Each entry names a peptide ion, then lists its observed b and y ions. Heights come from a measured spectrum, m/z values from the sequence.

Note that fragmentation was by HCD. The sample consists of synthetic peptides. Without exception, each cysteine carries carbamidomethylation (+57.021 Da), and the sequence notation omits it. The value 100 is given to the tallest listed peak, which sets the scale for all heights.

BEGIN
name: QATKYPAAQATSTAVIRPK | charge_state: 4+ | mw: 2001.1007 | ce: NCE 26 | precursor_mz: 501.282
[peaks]
pic 147.113 intensité 24.95 (y1)
pic 200.103 intensité 22.33 (b2)
pic 244.166 intensité 16.15 (y2)
pic 306.713 intensité 26.51 (y5²⁺)
pic 342.232 intensité 22.08 (y6²⁺)
pic 380.703 intensité 7.23 (b7²⁺)
pic 391.231 intensité 12.14 (y11³⁺)
pic 392.756 intensité 22.50 (y7²⁺)
pic 400.267 intensité 26.39 (y3)
pic 416.222 intensité 7.08 (b8²⁺)
pic 436.272 intensité 32.52 (y8²⁺)
pic 470.940 intensité 32.84 (y14³⁺)
pic 480.251 intensité 7.79 (b9²⁺)
pic 486.795 intensité 44.80 (y9²⁺)
pic 513.351 intensité 90.62 (y4)
pic 522.314 intensité 100.00 (y10²⁺)
pic 566.293 intensité 10.99 (b11²⁺)
pic 567.993 intensité 6.05 (y16³⁺)
pic 586.343 intensité 73.78 (y11²⁺)
pic 601.676 intensité 18.44 (y17³⁺)
pic 609.809 intensité 6.93 (b12²⁺)
pic 612.419 intensité 87.06 (y5)
pic 621.862 intensité 71.63 (y12²⁺)
pic 625.355 intensité 8.80 (y18³⁺)
pic 657.380 intensité 19.24 (y13²⁺)
pic 683.456 intensité 49.34 (y6)
pic 705.907 intensité 40.67 (y14²⁺)
pic 745.386 intensité 6.81 (b15²⁺)
pic 760.399 intensité 7.20 (b7)
pic 784.504 intensité 13.20 (y7)
pic 787.438 intensité 14.29 (y15²⁺)
pic 871.536 intensité 16.91 (y8)
pic 972.584 intensité 7.39 (y9)
END

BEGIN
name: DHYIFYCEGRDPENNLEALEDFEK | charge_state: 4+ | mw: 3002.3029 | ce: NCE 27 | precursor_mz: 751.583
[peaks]
pic 147.113 intensité 9.05 (y1)
pic 253.093 intensité 30.15 (b2)
pic 276.155 intensité 5.13 (y2)
pic 390.692 intensité 4.13 (y6²⁺)
pic 416.156 intensité 28.25 (b3)
pic 420.190 intensité 3.79 (b6²⁺)
pic 423.224 intensité 8.93 (y3)
pic 529.241 intensité 24.10 (b4)
pic 538.251 intensité 16.44 (y4)
pic 637.597 intensité 25.78 (b15³⁺)
pic 667.293 intensité 41.97 (y5)
pic 675.292 intensité 13.56 (b16³⁺)
pic 676.309 intensité 27.00 (b5)
pic 728.801 intensité 14.69 (b11²⁺)
pic 780.377 intensité 43.31 (y6)
pic 839.372 intensité 17.36 (b6)
pic 841.849 intensité 29.86 (b13²⁺)
pic 851.415 intensité 100.00 (y7)
pic 898.870 intensité 54.15 (b14²⁺)
pic 955.892 intensité 91.60 (b15²⁺)
pic 963.433 intensité 11.65 (y23³⁺)
pic 980.457 intensité 98.73 (y8)
pic 1012.434 intensité 11.19 (b16²⁺)
pic 1093.541 intensité 13.95 (y9)
END

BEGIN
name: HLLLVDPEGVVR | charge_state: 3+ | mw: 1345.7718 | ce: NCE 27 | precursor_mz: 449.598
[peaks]
pic 175.119 intensité 7.89 (y1)
pic 251.150 intensité 33.59 (b2)
pic 274.187 intensité 6.98 (y2)
pic 328.690 intensité 100.00 (y6²⁺)
pic 364.234 intensité 27.10 (b3)
pic 373.256 intensité 5.53 (y3)
pic 386.203 intensité 5.61 (y7²⁺)
pic 394.737 intensité 2.14 (b7²⁺)
pic 430.277 intensité 87.06 (y4)
pic 477.318 intensité 60.55 (b4)
pic 559.320 intensité 44.73 (y5)
pic 576.387 intensité 27.39 (b5)
pic 656.373 intensité 65.87 (y6)
pic 691.414 intensité 57.28 (b6)
pic 771.400 intensité 8.73 (y7)
END

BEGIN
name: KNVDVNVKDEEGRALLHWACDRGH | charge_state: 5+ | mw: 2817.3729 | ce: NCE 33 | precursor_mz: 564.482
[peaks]
pic 156.077 intensité 100.00 (y1)
pic 185.103 intensité 6.73 (y3²⁺)
pic 213.098 intensité 17.43 (y2)
pic 229.124 intensité 3.75 (b4²⁺)
pic 242.617 intensité 1.55 (y4²⁺)
pic 243.145 intensité 10.78 (b2)
pic 322.632 intensité 10.66 (y5²⁺)
pic 335.680 intensité 2.00 (b6²⁺)
pic 342.214 intensité 14.24 (b3)
pic 346.816 intensité 1.30 (y8³⁺)
pic 358.151 intensité 12.26 (y6²⁺)
pic 369.199 intensité 26.61 (y3)
pic 422.205 intensité 3.66 (y10³⁺)
pic 451.190 intensité 75.23 (y7²⁺)
pic 457.241 intensité 45.96 (b4)
pic 484.226 intensité 16.45 (y4)
pic 495.255 intensité 1.89 (b13³⁺)
pic 506.775 intensité 8.69 (b9²⁺)
pic 516.925 intensité 38.86 (y13³⁺)
pic 518.934 intensité 2.53 (b14³⁺)
pic 519.720 intensité 28.22 (y8²⁺)
pic 556.309 intensité 25.93 (b5)
pic 556.629 intensité 10.44 (b15³⁺)
pic 559.939 intensité 6.87 (y14³⁺)
pic 571.296 intensité 3.11 (b10²⁺)
pic 594.323 intensité 14.99 (b16³⁺)
pic 602.953 intensité 16.03 (y15³⁺)
pic 632.804 intensité 1.76 (y10²⁺)
pic 635.817 intensité 2.76 (b11²⁺)
pic 640.010 intensité 13.88 (b17³⁺)
pic 641.296 intensité 43.50 (y16³⁺)
pic 644.257 intensité 74.44 (y5)
pic 670.352 intensité 15.35 (b6)
pic 683.994 intensité 54.04 (y17³⁺)
pic 715.294 intensité 94.29 (y6)
pic 717.017 intensité 14.06 (y18³⁺)
pic 742.379 intensité 3.56 (b13²⁺)
pic 755.031 intensité 17.73 (y19³⁺)
pic 769.420 intensité 8.92 (b7)
pic 774.884 intensité 9.49 (y13²⁺)
pic 788.054 intensité 7.19 (y20³⁺)
pic 817.401 intensité 3.49 (b21³⁺)
pic 826.396 intensité 28.55 (y21³⁺)
pic 834.439 intensité 10.45 (b15²⁺)
pic 859.419 intensité 2.55 (y22³⁺)
pic 890.981 intensité 26.55 (b16²⁺)
pic 901.373 intensité 33.94 (y7)
pic 903.926 intensité 6.20 (y15²⁺)
pic 961.440 intensité 19.13 (y16²⁺)
pic 1012.542 intensité 3.94 (b9)
pic 1025.487 intensité 13.78 (y17²⁺)
pic 1038.432 intensité 2.26 (y8)
pic 1075.021 intensité 2.80 (y18²⁺)
END

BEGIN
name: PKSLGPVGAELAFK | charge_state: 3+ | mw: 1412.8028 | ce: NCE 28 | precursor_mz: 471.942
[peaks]
pic 147.113 intensité 7.57 (y1)
pic 157.097 intensité 0.86 (b3²⁺)
pic 226.155 intensité 4.95 (b2)
pic 242.150 intensité 1.61 (b5²⁺)
pic 290.676 intensité 30.79 (b6²⁺)
pic 294.181 intensité 11.77 (y2)
pic 304.176 intensité 0.91 (y5²⁺)
pic 313.187 intensité 1.10 (b3)
pic 339.695 intensité 2.87 (y6²⁺)
pic 340.211 intensité 15.22 (b7²⁺)
pic 365.218 intensité 9.58 (y3)
pic 368.205 intensité 2.74 (y7²⁺)
pic 368.721 intensité 2.15 (b8²⁺)
pic 404.240 intensité 0.98 (b9²⁺)
pic 466.266 intensité 12.96 (y9²⁺)
pic 468.761 intensité 3.42 (b10²⁺)
pic 478.302 intensité 14.23 (y4)
pic 483.293 intensité 16.43 (b5)
pic 494.777 intensité 2.00 (y10²⁺)
pic 525.303 intensité 1.93 (b11²⁺)
pic 560.822 intensité 1.93 (b12²⁺)
pic 580.345 intensité 3.87 (b6)
pic 607.345 intensité 16.91 (y5)
pic 658.882 intensité 5.33 (y13²⁺)
pic 678.382 intensité 12.55 (y6)
pic 679.414 intensité 9.22 (b7)
pic 735.404 intensité 100.00 (y7)
pic 807.472 intensité 1.28 (b9)
pic 834.472 intensité 15.32 (y8)
pic 936.515 intensité 1.64 (b10)
END

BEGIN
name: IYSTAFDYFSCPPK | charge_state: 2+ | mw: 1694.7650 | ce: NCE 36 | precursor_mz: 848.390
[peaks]
pic 147.113 intensité 4.04 (y1)
pic 244.166 intensité 28.69 (y2)
pic 277.155 intensité 15.27 (b2)
pic 341.218 intensité 100.00 (y3)
pic 364.187 intensité 2.85 (b3)
pic 501.249 intensité 12.61 (y4)
pic 507.223 intensité 0.34 (y8²⁺)
pic 536.271 intensité 0.27 (b5)
pic 588.281 intensité 9.99 (y5)
pic 616.276 intensité 0.69 (y10²⁺)
pic 735.349 intensité 8.20 (y6)
pic 798.367 intensité 0.29 (b7)
pic 898.413 intensité 10.02 (y7)
pic 1013.440 intensité 7.10 (y8)
pic 1160.508 intensité 7.56 (y9)
pic 1231.545 intensité 3.87 (y10)
pic 1332.593 intensité 1.75 (y11)
pic 1419.625 intensité 3.62 (y12)
pic 1582.688 intensité 0.44 (y13)
END

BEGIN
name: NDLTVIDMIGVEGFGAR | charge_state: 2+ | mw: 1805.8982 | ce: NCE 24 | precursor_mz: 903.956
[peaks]
pic 230.077 intensité 20.95 (b2)
pic 343.161 intensité 31.01 (b3)
pic 444.209 intensité 23.62 (b4)
pic 507.267 intensité 21.86 (y5)
pic 636.310 intensité 16.50 (y6)
pic 792.400 intensité 100.00 (y8)
pic 905.484 intensité 22.80 (y9)
pic 1151.551 intensité 79.64 (y11)
pic 1264.635 intensité 82.71 (y12)
pic 1363.704 intensité 25.93 (y13)
END

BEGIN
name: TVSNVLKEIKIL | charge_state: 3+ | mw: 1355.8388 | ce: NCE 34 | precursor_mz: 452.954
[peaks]
pic 132.102 intensité 40.77 (y1)
pic 201.123 intensité 94.97 (b2)
pic 245.186 intensité 100.00 (y2)
pic 288.155 intensité 3.16 (b3)
pic 373.281 intensité 49.17 (y3)
pic 402.198 intensité 8.53 (b4)
pic 428.797 intensité 7.04 (y7²⁺)
pic 478.331 intensité 8.78 (y8²⁺)
pic 486.365 intensité 16.04 (y4)
pic 501.267 intensité 9.98 (b5)
pic 535.353 intensité 7.32 (y9²⁺)
pic 578.869 intensité 45.80 (y10²⁺)
pic 615.408 intensité 14.31 (y5)
pic 628.403 intensité 6.55 (y11²⁺)
pic 743.503 intensité 43.73 (y6)
pic 856.587 intensité 34.91 (y7)
pic 955.655 intensité 7.82 (y8)
END

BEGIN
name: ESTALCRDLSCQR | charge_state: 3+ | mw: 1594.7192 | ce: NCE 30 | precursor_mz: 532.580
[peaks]
pic 175.119 intensité 5.66 (y1)
pic 217.082 intensité 3.47 (b2)
pic 275.624 intensité 1.94 (y4²⁺)
pic 303.178 intensité 3.08 (y2)
pic 463.208 intensité 7.77 (y3)
pic 467.730 intensité 11.10 (y7²⁺)
pic 502.251 intensité 1.20 (b5)
pic 547.745 intensité 83.59 (y8²⁺)
pic 550.240 intensité 24.38 (y4)
pic 604.287 intensité 100.00 (y9²⁺)
pic 639.806 intensité 58.20 (y10²⁺)
pic 663.324 intensité 6.12 (y5)
pic 690.330 intensité 38.53 (y11²⁺)
pic 733.846 intensité 10.94 (y12²⁺)
pic 778.351 intensité 3.12 (y6)
END